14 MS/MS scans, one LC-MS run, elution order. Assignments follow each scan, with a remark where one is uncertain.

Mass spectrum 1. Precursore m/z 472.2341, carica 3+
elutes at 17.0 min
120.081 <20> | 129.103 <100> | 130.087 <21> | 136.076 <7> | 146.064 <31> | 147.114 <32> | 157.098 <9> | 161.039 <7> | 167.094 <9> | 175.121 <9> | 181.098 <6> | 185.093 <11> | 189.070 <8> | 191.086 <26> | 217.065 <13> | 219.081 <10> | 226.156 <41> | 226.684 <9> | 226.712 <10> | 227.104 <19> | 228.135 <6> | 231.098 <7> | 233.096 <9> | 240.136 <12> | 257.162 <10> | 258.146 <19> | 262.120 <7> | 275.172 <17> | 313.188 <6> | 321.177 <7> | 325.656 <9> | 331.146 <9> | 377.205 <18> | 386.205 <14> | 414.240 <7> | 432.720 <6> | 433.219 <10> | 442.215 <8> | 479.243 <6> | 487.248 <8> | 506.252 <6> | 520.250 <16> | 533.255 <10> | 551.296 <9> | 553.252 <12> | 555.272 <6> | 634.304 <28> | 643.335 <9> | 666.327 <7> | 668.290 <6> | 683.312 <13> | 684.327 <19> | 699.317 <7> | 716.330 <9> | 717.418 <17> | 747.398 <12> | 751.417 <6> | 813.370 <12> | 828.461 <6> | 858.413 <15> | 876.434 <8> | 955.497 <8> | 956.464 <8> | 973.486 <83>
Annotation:
147.114 y_1 +K
275.172 y_2 +Q
533.255 y_4 +EE
634.304 y_5 +T
747.398 y_6 +L
876.434 y_7 +E
973.486 y_8 +P
487.248 y_8²⁺
551.296 y_9²⁺ +K
217.065 b_2 +M[Oxidation]S[Dehydrated]
442.215 b_4 +PK
506.252 b_9²⁺
129.103 y_1-H2O
130.087 y_1-NH3
257.162 y_2-H2O
258.146 y_2-NH3
386.205 y_3-H2O
858.413 y_7-H2O
956.464 y_8-NH3
325.656 b_6-H2O²⁺
432.720 b_8-H2O²⁺
433.219 b_8-NH3²⁺
189.070 a_2
Assignment: M[Oxidation]S[Dehydrated]PKPELTEEQK
ID confidence: highly likely, 90%

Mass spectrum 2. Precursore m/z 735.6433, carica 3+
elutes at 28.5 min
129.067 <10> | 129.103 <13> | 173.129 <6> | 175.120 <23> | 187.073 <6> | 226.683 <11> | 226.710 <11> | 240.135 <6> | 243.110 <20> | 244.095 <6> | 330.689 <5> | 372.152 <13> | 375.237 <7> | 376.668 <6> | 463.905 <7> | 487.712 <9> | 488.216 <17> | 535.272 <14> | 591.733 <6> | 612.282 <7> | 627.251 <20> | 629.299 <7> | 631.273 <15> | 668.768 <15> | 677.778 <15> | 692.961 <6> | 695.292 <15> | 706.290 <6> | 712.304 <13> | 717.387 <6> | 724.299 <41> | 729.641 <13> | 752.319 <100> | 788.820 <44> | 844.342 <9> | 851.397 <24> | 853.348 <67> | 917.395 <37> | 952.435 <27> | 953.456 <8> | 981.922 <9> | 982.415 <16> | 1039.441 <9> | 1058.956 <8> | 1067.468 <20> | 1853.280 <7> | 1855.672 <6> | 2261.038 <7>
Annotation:
175.120 y_1 +R
375.237 y_3 +SL
535.272 y_4 +C[Carbamidomethyl]
695.292 y_5 +C[Carbamidomethyl]
752.319 y_6 +G
376.668 y_6²⁺
851.397 y_7 +V
952.435 y_8 +T
1067.468 y_9 +D
724.299 y_13²⁺
788.820 y_14²⁺ +E
853.348 y_15²⁺ +E
917.395 y_16²⁺ +K
981.922 y_17²⁺ +E
692.961 y_18³⁺ +N
129.067 b_2 +AG
243.110 b_3 +N
372.152 b_4 +E
629.299 b_6 +KE
627.251 b_12²⁺
677.778 b_13²⁺ +T
844.342 y_15-H2O²⁺
1058.956 y_19-NH3²⁺
668.768 b_13-H2O²⁺
729.641 prec-H2O³⁺
187.073 int(EG)
244.095 int(NE)
982.415 y_17²⁺ 13C
Assignment: AGNEKEEGETADTVGC[Carbamidomethyl]C[Carbamidomethyl]SLR plus a sodium ion in place of a proton (+21.982 Da), site not determined
ID confidence: highly likely, 90%

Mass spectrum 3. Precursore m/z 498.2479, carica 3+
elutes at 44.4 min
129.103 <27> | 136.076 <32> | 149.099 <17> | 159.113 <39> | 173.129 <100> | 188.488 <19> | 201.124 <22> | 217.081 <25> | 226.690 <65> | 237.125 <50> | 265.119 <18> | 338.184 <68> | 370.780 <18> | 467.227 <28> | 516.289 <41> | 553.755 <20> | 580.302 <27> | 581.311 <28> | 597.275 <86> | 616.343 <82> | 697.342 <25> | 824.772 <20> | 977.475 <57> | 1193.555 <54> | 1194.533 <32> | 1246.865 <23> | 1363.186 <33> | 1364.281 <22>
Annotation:
338.184 y_2 +YR
467.227 y_3 +E
580.302 y_4 +I
977.475 y_8
553.755 y_9²⁺ +E
1193.555 y_10 +S
597.275 y_10²⁺
697.342 y_12²⁺ +SI
159.113 a_2
173.129 int(SI-CO)
201.124 int(SI)
217.081 int(SE)
136.076 Imm-Y
Assignment: VSISEGD[Dehydrated]DKIEYR
ID confidence: about even, 45%
Runners-up: VSISEGDD[Dehydrated]KIEYR (about even, 45%)

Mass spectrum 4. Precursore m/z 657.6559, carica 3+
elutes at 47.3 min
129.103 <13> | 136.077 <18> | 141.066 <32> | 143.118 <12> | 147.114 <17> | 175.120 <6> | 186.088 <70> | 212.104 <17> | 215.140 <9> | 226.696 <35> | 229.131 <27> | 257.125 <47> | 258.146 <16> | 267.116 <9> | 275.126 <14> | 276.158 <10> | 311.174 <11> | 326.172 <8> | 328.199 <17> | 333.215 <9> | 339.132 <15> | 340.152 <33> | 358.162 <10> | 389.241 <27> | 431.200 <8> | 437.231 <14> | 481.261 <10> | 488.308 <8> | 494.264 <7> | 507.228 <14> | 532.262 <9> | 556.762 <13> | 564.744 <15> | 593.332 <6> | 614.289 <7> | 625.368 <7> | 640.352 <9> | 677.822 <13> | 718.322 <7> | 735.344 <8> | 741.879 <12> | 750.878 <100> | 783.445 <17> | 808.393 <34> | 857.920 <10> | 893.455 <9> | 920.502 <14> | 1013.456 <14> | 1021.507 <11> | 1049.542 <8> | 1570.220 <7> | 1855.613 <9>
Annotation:
147.114 y_1 +K
276.158 y_2 +E
389.241 y_3 +L
488.308 y_4 +V
625.368 y_5 +H
783.445 y_7 +SA
920.502 y_8 +H
1049.542 y_9 +E
750.878 y_14²⁺
808.393 y_15²⁺ +D
857.920 y_16²⁺ +V
893.455 y_17²⁺ +A
186.088 b_3 +GGA
257.125 b_4 +A
129.103 y_1-H2O
258.146 y_2-H2O
741.879 y_14-H2O²⁺
229.131 a_4
339.132 int(PDS[Dehydrated]G)
Assignment: GGAAVDPDS[Dehydrated]GLEHSAHVLEK
ID confidence: about even, 45%
Runners-up: GGAAVDPD[Dehydrated]SGLEHSAHVLEK (about even, 40%)

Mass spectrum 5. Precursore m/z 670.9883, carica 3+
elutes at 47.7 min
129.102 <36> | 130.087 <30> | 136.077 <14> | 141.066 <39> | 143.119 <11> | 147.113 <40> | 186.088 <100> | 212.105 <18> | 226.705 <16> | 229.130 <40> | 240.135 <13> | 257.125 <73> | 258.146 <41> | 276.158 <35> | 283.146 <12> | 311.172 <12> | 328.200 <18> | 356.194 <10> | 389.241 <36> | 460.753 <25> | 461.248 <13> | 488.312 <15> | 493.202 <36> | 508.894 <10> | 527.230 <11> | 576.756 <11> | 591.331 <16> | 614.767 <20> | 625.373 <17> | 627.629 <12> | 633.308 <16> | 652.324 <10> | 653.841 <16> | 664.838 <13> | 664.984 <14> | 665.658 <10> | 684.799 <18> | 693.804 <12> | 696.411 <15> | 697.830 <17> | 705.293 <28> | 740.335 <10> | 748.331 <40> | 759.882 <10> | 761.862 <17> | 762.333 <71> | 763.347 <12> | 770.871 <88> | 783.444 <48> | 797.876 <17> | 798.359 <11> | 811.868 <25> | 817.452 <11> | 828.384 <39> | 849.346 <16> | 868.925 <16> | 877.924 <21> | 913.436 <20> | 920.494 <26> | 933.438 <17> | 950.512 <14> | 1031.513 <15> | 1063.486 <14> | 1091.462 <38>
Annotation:
147.113 y_1 +K
276.158 y_2 +E
389.241 y_3 +L
488.312 y_4 +V
625.373 y_5 +H
696.411 y_6 +A
783.444 y_7 +S
920.494 y_8 +H
460.753 y_8²⁺
653.841 y_12²⁺
759.882 y_14²⁺ +PD
828.384 y_15²⁺ +D[Cation:Na]
877.924 y_16²⁺ +V
913.436 y_17²⁺ +A
186.088 b_3 +GGA
257.125 b_4 +A
356.194 b_5 +V
493.202 b_6 +D[Cation:Na]
705.293 b_8 +PD
849.346 b_10 +SG
1091.462 b_12 +LE
614.767 b_13²⁺ +H
693.804 b_15²⁺ +SA
762.333 b_16²⁺ +H
811.868 b_17²⁺ +V
129.102 y_1-H2O
130.087 y_1-NH3
258.146 y_2-H2O
1031.513 y_9-H2O
868.925 y_16-H2O²⁺
684.799 b_15-H2O²⁺
229.130 a_4
328.200 a_5
664.984 prec-H2O³⁺
Assignment: GGAAVDPDSGLEHSAHVLEK with a sodium ion in place of a proton (+21.982 Da) (unlocalised)
ID confidence: highly likely, 90%

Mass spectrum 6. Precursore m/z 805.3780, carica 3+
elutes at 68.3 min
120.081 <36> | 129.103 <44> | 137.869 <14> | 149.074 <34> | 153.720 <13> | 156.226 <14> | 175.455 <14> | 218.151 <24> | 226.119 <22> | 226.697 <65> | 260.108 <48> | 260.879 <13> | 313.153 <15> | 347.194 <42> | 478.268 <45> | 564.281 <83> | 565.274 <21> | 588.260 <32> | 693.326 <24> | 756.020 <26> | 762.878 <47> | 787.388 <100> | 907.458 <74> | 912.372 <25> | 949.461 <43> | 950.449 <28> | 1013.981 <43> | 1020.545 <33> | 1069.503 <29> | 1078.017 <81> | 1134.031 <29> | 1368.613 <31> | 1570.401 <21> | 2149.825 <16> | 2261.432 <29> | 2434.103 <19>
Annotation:
564.281 y_4
693.326 y_5 +E
907.458 y_7 +TL
1020.545 y_8 +L
762.878 y_12²⁺
949.461 y_15²⁺ +NMK
1013.981 y_16²⁺ +E
1078.017 y_17²⁺ +Q
260.108 b_2 +MQ
1069.503 y_17-NH3²⁺
Assignment: MQQENMKPQEQLTLEPYER plus a sodium ion in place of a proton (+21.982 Da), site not determined
ID confidence: about even, 40%

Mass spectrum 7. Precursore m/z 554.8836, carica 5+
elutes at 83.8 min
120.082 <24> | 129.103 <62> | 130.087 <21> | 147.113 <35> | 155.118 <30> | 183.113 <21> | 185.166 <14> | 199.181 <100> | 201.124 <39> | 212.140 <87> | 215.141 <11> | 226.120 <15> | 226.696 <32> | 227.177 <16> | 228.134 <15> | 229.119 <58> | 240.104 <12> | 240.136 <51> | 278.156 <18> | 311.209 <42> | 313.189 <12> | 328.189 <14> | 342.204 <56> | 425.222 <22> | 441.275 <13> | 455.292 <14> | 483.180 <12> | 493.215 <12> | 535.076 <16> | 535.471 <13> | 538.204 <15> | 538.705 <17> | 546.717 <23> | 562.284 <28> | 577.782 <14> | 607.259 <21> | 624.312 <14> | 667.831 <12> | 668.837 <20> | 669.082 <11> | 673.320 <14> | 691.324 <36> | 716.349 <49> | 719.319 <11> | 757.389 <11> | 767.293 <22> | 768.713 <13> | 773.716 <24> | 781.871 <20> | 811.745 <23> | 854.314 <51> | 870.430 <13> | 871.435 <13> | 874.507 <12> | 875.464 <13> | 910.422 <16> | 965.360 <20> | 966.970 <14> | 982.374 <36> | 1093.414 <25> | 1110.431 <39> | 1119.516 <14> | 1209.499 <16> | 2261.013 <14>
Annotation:
147.113 y_1 +K
278.156 y_2 +M
425.222 y_3 +F
562.284 y_4 +H
691.324 y_5 +E
1119.516 y_9
624.312 y_10²⁺ +K
667.831 y_11²⁺ +S
716.349 y_12²⁺ +P
781.871 y_13²⁺ +M
910.422 y_15²⁺ +EQ
966.970 y_16²⁺ +L
535.076 y_24⁵⁺
130.087 y_1-NH3
673.320 y_5-H2O
240.136 b_3-H2O
129.103 a_2
313.189 int(PSK)
120.082 Imm-F
Assignment: VGTVIGS[Dehydrated]NKLEQMPSKEDAIEHFMK
ID confidence: about even, 45%
Runners-up: VGT[Dehydrated]VIGSNKLEQMPSKEDAIEHFMK (less likely, 30%)

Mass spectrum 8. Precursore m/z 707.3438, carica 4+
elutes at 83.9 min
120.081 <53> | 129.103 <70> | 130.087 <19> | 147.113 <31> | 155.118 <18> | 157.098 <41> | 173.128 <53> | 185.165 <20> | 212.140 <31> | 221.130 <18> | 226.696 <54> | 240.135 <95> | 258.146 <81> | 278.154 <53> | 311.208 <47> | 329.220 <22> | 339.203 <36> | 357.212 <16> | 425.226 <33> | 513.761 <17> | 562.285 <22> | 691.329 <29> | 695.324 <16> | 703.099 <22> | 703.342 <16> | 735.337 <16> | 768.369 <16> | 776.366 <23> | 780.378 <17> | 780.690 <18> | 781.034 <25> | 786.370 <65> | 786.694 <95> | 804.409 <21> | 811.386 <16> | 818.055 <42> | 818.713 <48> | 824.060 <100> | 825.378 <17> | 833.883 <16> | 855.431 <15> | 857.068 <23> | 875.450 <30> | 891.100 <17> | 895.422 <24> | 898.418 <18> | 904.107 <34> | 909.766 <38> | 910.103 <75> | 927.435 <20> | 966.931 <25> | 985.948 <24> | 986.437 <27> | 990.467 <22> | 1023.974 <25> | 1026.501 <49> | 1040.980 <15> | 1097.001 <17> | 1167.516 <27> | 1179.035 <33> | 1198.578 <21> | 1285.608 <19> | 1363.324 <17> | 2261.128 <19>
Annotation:
147.113 y_1 +K
278.154 y_2 +M
425.226 y_3 +F
562.285 y_4 +H
691.329 y_5 +E
804.409 y_6 +I
875.450 y_7 +A
990.467 y_8 +D
735.337 y_12²⁺
985.948 y_16²⁺
1179.035 y_20²⁺
786.370 y_20³⁺
824.060 y_21³⁺ +I
857.068 y_22³⁺ +V
909.766 y_24³⁺ +GT
157.098 b_2 +VG
258.146 b_3 +T
357.212 b_4 +V
130.087 y_1-NH3
1040.980 y_17-H2O²⁺
240.135 b_3-H2O
339.203 b_4-H2O
129.103 a_2
329.220 a_4
703.099 prec-NH3⁴⁺
120.081 Imm-F
910.103 y_24³⁺ 13C
Assignment: VGTVIGSNKLEQMPSKEDAIEHFMK, carrying a potassium ion in place of a proton (+37.956 Da) at an undetermined site
ID confidence: highly likely, 90%

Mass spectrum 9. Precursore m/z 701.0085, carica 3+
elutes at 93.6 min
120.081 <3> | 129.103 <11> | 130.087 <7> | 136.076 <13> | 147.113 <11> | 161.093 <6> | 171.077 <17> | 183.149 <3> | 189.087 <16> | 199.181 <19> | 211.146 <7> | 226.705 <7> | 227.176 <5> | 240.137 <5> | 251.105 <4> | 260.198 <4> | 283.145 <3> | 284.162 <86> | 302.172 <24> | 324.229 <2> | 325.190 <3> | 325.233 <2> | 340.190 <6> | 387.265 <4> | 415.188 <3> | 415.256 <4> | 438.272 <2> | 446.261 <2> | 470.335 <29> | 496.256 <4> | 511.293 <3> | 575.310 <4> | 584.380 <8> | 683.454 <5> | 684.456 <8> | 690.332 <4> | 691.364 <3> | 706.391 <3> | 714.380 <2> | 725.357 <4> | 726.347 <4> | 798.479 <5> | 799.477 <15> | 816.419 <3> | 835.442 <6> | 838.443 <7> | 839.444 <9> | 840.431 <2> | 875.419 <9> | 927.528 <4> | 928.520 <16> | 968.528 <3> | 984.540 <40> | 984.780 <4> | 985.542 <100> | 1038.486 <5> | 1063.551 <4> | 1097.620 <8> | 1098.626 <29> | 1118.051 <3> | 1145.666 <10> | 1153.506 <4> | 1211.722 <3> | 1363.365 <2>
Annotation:
147.113 y_1 +K
446.261 y_4 +EAV
575.310 y_5 +E
690.332 y_6 +D
875.419 y_8 +GQ
1038.486 y_9 +Y
1153.506 y_10 +D
496.256 b_3 +[Carbamidomethyl]-KFY
706.391 b_5 +PL
835.442 b_6 +E
1063.551 b_8 +ID
129.103 y_1-H2O
130.087 y_1-NH3
120.081 Imm-F
136.076 Imm-Y
Assignment: [Carbamidomethyl]-KFYPLEIDYGQDEEAVK
ID confidence: less likely, 20%
Runners-up: K[Carbamidomethyl]FYPLEIDYGQDEEAVK (less likely, 5%)

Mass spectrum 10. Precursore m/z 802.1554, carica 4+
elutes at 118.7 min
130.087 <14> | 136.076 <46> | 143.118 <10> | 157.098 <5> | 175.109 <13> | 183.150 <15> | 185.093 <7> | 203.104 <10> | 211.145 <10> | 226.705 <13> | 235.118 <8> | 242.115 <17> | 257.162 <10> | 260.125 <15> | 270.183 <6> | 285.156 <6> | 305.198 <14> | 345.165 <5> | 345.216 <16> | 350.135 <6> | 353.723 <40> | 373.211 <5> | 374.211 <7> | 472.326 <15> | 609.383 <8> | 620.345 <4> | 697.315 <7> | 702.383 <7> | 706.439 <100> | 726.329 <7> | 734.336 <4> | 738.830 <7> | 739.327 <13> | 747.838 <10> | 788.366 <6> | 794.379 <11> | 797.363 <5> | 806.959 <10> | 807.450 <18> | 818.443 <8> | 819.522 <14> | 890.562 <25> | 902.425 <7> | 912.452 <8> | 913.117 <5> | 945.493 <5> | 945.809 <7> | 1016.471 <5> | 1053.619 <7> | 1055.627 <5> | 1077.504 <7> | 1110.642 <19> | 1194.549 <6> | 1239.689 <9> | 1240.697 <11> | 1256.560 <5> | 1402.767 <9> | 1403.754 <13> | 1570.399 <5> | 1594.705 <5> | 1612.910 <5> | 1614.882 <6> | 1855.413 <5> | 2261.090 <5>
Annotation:
472.326 y_4
609.383 y_5 +H
305.198 y_5²⁺
706.439 y_6 +P
353.723 y_6²⁺
819.522 y_7 +L
890.562 y_8 +A
1053.619 y_9 +Y
1110.642 y_10 +G
1239.689 y_11 +E
620.345 y_11²⁺
1402.767 y_12 +Y
1612.910 y_14 +PI
806.959 y_14²⁺
203.104 b_2 +TT
260.125 b_3 +G
373.211 b_4 +I
1256.560 b_13
697.315 b_14²⁺ +H
747.838 b_15²⁺ +T
797.363 b_16²⁺ +V
902.425 b_18²⁺ +PI
185.093 b_2-H2O
242.115 b_3-H2O
738.830 b_15-H2O²⁺
788.366 b_16-H2O²⁺
175.109 a_2
345.216 a_4
157.098 int(GV)
183.150 int(PI-CO)
211.145 int(PI)
235.118 int(PH)
270.183 int(GIV)
350.135 int(YEG)
374.211 int(PIY)
136.076 Imm-Y
739.327 b_15-H2O²⁺ 13C
1240.697 y_11 13C
Assignment: TTGIVMDSGDGVTHTVPIYEGYALPHAILR + a sodium ion in place of a proton (+21.982 Da) (site open)
ID confidence: highly likely, 90%

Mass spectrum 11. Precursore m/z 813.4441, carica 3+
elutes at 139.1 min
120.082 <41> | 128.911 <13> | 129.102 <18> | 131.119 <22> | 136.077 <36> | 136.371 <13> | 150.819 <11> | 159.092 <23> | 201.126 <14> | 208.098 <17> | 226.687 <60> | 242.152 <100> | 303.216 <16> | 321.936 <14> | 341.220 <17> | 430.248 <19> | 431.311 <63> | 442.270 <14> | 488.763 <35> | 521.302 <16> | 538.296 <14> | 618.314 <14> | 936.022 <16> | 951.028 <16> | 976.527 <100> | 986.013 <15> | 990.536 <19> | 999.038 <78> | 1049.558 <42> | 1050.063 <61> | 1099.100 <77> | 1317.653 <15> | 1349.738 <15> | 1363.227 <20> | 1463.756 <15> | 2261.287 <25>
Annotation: none made
Assignment: unassigned

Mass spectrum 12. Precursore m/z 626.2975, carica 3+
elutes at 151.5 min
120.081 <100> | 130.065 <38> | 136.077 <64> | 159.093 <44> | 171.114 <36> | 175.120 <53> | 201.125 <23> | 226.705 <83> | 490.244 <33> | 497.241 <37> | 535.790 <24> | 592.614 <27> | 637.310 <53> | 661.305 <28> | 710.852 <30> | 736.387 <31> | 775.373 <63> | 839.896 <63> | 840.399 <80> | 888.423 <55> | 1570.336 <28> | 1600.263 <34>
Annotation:
175.120 y_1 +R
490.244 y_3 +WE
637.310 y_4 +F
736.387 y_5 +V
710.852 y_11²⁺
775.373 y_12²⁺ +E
839.896 y_13²⁺ +E
888.423 y_14²⁺ +P
592.614 y_14³⁺
171.114 a_2
120.081 Imm-F
136.077 Imm-Y
159.093 Imm-W
840.399 y_13²⁺ 13C
Assignment: TPEEVIEYSAVFWER + a sodium ion in place of a proton (+21.982 Da) (site open)
ID confidence: highly likely, 90%

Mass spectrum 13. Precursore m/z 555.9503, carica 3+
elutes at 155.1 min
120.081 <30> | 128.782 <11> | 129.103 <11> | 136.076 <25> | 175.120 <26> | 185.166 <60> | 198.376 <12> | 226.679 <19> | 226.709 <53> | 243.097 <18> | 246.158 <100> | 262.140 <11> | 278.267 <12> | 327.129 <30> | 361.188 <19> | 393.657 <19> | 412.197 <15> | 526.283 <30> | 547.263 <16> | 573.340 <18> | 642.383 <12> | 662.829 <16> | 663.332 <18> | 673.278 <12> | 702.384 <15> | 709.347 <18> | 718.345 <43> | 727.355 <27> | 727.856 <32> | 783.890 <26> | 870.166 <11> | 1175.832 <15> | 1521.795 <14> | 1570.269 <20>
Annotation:
175.120 y_1 +R
246.158 y_2 +A
361.188 y_3 +D
573.340 y_5 +VL
702.384 y_6 +E
662.829 y_12²⁺
727.355 y_13²⁺ +E
783.890 y_14²⁺ +I
718.345 y_13-H2O²⁺
185.166 a_2
663.332 y_12²⁺ 13C
727.856 y_13²⁺ 13C
Assignment: VIEASDVVLEVLDAR with a calcium ion in place of two protons (+37.947 Da) (unlocalised)
ID confidence: highly likely, 90%

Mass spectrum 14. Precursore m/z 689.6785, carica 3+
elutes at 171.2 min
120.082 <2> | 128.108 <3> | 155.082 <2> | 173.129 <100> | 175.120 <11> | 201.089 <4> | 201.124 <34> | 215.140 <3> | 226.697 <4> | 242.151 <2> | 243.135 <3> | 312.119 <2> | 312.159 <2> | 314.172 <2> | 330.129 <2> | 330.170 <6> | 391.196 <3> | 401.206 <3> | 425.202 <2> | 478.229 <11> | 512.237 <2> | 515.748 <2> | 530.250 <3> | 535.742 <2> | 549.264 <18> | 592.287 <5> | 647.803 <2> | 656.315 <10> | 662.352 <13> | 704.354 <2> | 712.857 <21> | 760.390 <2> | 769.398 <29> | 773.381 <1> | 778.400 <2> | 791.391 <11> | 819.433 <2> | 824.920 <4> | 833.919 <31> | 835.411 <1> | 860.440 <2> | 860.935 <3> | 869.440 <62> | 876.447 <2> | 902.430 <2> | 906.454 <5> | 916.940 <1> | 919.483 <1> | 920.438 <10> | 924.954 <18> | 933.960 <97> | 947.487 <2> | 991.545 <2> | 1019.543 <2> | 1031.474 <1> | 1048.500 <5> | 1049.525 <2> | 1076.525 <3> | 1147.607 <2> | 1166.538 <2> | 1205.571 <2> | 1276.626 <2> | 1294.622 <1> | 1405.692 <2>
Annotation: none made
Assignment: unknown

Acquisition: Species of origin: Homo sapiens. The study asks how G-quadruplex structures in core promoter DNA influence transcription by identifying nuclear proteins that bind a biotin-labeled G4-forming core promoter DNA. Pull-downs with HEK293T nuclear extract were done with or without the G4-stabilizing ligand TMPyP4 (20 µM). Biotinylated G4-containing core promoter DNA on streptavidin beads incubated with HEK293T nuclear extract ± TMPyP4; on-bead two-step trypsin digestion in urea, C18 StageTip desalting; EASY-nLC Hypersil GOLD C18, 3 h gradient, Orbitrap Exploris 480 with FAIMS Pro. Experimental condition: strain: HEK293T; material: nuclear extract; extract: pull-down with biotinylated G4-containing core promoter DNA; treatment: vehicle (DMSO). Protein digestion was performed with trypsin. Setup: Orbitrap Exploris 480, HCD.